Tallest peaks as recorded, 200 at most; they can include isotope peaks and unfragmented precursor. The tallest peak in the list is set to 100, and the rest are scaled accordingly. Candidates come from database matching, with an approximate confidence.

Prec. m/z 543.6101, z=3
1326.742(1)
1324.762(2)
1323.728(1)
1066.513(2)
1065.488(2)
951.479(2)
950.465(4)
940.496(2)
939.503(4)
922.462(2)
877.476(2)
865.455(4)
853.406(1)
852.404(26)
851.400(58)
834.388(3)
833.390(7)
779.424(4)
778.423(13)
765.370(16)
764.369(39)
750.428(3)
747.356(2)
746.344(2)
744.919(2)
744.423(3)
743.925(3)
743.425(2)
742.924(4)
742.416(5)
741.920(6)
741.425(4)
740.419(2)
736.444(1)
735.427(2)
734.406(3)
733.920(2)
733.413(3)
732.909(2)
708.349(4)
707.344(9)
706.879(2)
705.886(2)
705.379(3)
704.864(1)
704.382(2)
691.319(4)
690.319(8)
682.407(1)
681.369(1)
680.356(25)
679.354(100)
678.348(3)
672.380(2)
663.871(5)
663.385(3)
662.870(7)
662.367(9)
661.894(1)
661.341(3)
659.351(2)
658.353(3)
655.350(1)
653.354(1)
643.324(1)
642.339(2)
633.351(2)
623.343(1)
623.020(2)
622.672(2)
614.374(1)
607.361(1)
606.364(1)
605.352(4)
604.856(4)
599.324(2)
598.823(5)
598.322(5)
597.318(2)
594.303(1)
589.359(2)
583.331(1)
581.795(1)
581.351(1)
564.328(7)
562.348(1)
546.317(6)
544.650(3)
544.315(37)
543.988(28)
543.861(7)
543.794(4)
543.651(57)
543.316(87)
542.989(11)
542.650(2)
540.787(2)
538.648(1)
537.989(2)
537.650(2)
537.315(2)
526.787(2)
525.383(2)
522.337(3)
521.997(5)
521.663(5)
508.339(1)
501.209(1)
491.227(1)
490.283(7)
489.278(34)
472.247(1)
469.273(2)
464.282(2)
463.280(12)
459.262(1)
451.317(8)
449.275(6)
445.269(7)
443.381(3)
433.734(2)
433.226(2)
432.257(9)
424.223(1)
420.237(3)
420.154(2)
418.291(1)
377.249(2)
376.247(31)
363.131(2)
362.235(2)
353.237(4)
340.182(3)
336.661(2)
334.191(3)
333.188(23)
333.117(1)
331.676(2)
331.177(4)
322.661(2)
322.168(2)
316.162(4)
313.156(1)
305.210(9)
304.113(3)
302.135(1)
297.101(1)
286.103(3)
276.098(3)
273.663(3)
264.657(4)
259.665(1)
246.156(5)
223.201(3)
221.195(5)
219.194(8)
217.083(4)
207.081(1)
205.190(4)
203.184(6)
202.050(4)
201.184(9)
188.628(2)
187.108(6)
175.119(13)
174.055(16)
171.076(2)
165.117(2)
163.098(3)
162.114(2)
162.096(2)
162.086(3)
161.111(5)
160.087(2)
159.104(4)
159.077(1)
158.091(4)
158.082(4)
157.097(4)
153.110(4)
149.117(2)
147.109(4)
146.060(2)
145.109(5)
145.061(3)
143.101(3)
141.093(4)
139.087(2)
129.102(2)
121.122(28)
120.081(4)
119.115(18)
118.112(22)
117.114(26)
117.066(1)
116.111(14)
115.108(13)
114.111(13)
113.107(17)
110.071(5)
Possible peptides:
1. (+304.21)-ASTDVSGW(+31.99)GVSAR	90%
Modified residues: an iTRAQ 8-plex tag on the N-terminus and dioxidation on W8
Elemental formula: C61[13C]7H109N20[15N]O25
Intensity explained: 53%
Cleavages seen: 12 of 12
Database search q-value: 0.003
Protein: Uncharacterized protein (PHATRDRAFT_49286, B7GA37)
Residues: 119-131
Precursor neutral mass: 1627.808 Da
Order not shown by the fragments: none
What each peak is:
- y1, 175.119
- y2, 246.156
- y3, 333.188
- y4, 432.257
- y5, 489.278
- y6, 707.344
- y7, 764.369
- y8, 851.400
- y9, 950.465
- y10, 1065.488
- b1, 376.247
- b2, 463.280
- b3, 564.328
- b4, 679.354
- b5, 778.423
- b6, 865.455
- y1-NH3, 158.091
- y3-NH3, 316.162
- y5-NH3, 472.247
- y6-NH3, 690.319
- y8-H2O, 833.390
- b2-H2O, 445.269
- b3-H2O, 546.317
- b4-H2O, 661.341
- a5, 750.428
- int(SG-CO), 117.066
- int(GV-CO), 129.102
- int(SG), 145.061
- int(GV), 157.097
- int(SA), 159.077
- int(VS), 187.108
- int(TD), 217.083
- int(GW(+31.99)), 276.098
- int(STD-H2O), 286.103
- int(DVS), 302.135
- int(STD), 304.113
- int(GW(+31.99)G), 333.117
- int(SGW(+31.99)), 363.131
- cleaved tag, 305.210
- reporter ion, 113.107
- reporter ion, 114.111
- reporter ion, 115.108
- reporter ion, 116.111
- reporter ion, 117.114
- reporter ion, 118.112
- reporter ion, 119.115
- reporter ion, 121.122
- y3 M+1, 334.191
- b1 M+1, 377.249
- b2 M+1, 464.282
- y5 M+1, 490.283
- b4 M+1, 680.356
- y6-NH3 M+1, 691.319
- y6 M+1, 708.349
- y7 M+1, 765.370
- b5 M+1, 779.424
- y8-H2O M+1, 834.388
- y8 M+1, 852.404
- y8 M+2, 853.406

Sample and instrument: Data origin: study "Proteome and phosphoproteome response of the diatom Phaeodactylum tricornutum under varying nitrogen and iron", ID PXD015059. Organism(s): Phaeodactylum tricornutum. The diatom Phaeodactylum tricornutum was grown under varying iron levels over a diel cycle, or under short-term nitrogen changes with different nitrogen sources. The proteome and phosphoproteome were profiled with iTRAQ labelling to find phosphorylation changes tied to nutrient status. Digest: trypsin. Acquisition was done on LTQ Orbitrap Velos.